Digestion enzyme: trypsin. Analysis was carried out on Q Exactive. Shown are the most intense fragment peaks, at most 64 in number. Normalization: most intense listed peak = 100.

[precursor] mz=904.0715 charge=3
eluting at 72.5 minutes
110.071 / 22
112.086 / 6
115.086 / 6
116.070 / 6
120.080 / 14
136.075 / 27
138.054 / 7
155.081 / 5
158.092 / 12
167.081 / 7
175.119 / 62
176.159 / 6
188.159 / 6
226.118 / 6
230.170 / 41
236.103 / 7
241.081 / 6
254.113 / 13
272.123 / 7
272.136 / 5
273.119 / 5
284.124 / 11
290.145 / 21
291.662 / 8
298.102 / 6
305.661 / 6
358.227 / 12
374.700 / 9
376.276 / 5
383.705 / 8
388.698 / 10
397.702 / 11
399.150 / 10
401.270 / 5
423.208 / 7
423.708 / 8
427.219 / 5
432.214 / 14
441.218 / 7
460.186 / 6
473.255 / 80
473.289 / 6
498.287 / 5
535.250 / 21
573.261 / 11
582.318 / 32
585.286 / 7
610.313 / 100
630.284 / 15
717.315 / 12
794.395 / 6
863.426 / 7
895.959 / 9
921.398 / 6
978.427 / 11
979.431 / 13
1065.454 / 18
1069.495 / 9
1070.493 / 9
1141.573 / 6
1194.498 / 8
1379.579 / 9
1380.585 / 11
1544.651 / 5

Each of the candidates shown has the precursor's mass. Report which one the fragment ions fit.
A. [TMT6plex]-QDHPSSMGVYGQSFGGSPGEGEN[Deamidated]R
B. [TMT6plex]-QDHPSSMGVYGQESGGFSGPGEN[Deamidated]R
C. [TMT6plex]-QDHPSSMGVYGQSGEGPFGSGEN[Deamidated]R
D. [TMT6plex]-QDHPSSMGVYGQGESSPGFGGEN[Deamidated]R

Choose B, [TMT6plex]-QDHPSSMGVYGQESGGFSGPGEN[Deamidated]R. In terms of matched b and y ions, the counts are 13 for A, 19 for B, 14 for C and 14 for D.

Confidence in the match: near certain
Peak labels: 110.07 is H immonium | 112.09 is R-NH3 immonium | 120.08 is F immonium | 136.08 is Y immonium | 155.08 is int. GP | 158.09 is y1-NH3 | 175.12 is y1 | 230.17 is whole tag | 254.11 is int. PSS-H2O | 272.12 is int. PSS | 272.14 is y2-H2O | 273.12 is y2-NH3 | 284.12 is int. PGE | 290.15 is y2 | 305.66 is b3++ | 358.23 is b1 | 388.70 is b5-H2O++ | 397.70 is b5++ | 399.15 is int. PGEN[Deamidated] | 432.21 is b6-H2O++ | 441.22 is b6++ | 460.19 is int. PSSMG | 473.26 is b2 | 535.25 is b8++ | 573.26 is y5 | 582.32 is a3 | 610.31 is b3 | 630.28 is y6 | 717.32 is y7 | 794.40 is b5 | 863.43 is b6-H2O | 921.40 is y9 | 978.43 is y10 | 1065.45 is y11 | 1069.50 is b8 | 1070.49 is b8 isotope | 1194.50 is y12 | 1379.58 is y14 | 1380.59 is y14 isotope